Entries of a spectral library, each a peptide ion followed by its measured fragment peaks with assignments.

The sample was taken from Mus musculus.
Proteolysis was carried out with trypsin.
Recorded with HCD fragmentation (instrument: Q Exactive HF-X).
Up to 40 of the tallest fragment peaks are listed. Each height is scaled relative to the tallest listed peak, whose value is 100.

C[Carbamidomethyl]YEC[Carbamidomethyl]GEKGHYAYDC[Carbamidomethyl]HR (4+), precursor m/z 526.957
102.056	25	imm. E
110.072	19	imm. H
129.102	67	?
133.043	36	a1
136.076	100	imm. Y
152.057	11	?
171.077	12	?
175.119	23	y1
215.684	12	?
215.709	49	?
228.098	16	y3-NH3(2+)
236.608	13	y3(2+)
279.080	20	?
296.105	44	a2
303.910	19	?
303.954	18	?
324.101	12	b2
377.204	92	?
472.206	18	y3
483.257	12	?
492.707	11	y7(2+)
493.900	11	?
494.225	12	?
511.252	11	?
519.293	24	?
522.701	13	precursor-NH3(4+)
542.290	28	?
551.561	17	y13(3+)
552.226	18	y8-H2O(2+)
561.211	16	b9(2+)
587.235	28	y4
588.574	21	?
589.242	18	?
594.575	15	y14(3+)
632.777	12	?
747.331	17	?
750.295	42	y5
753.402	25	?
821.329	28	y6
826.840	16	y13(2+)
Posterior probability: 0.99